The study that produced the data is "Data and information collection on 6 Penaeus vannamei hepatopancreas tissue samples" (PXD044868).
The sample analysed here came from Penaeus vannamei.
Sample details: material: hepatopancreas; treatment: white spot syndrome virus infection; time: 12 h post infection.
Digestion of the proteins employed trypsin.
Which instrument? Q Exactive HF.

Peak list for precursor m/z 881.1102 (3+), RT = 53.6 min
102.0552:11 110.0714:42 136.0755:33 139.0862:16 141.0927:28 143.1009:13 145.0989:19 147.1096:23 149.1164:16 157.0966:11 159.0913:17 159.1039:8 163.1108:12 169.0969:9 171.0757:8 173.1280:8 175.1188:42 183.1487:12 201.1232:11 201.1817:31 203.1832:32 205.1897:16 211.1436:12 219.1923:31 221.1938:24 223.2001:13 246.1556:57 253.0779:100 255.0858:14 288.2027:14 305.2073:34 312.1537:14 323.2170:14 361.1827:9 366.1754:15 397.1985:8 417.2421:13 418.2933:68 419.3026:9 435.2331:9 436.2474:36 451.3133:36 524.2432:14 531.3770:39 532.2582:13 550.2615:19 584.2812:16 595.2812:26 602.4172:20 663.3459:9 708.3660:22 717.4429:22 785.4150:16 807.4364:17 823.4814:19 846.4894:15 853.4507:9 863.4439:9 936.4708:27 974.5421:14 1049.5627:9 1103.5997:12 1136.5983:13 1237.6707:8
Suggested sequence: [iTRAQ8plex]-LLADEQEDDATSIEVLAYN[Deamidated]AR (confident)
PTMs: an iTRAQ 8-plex tag on the N-terminus and deamidation on N19
Precursor error: +0.5 ppm
Intensity explained: 36%
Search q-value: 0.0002
From protein: Laminin subunit gamma-1 (C7M84_012048, A0A3R7NXU5)
Stretches of unproven order: D8-T11
Assigned peaks: 102.0552 [imm E]; 136.0755 [imm Y]; 175.1188 [y_1]; 246.1556 [y_2]; 361.1827 [y_3]; 418.2933 [b_1]; 524.2432 [y_4]; 531.3770 [b_2]; 595.2812 [y_5]; 602.4172 [b_3]; 708.3660 [y_6]; 717.4429 [b_4]; 807.4364 [y_7]; 846.4894 [b_5]; 936.4708 [y_8]; 974.5421 [b_6]; 1049.5627 [y_9]; 1103.5997 [b_7]; 1136.5983 [y_10]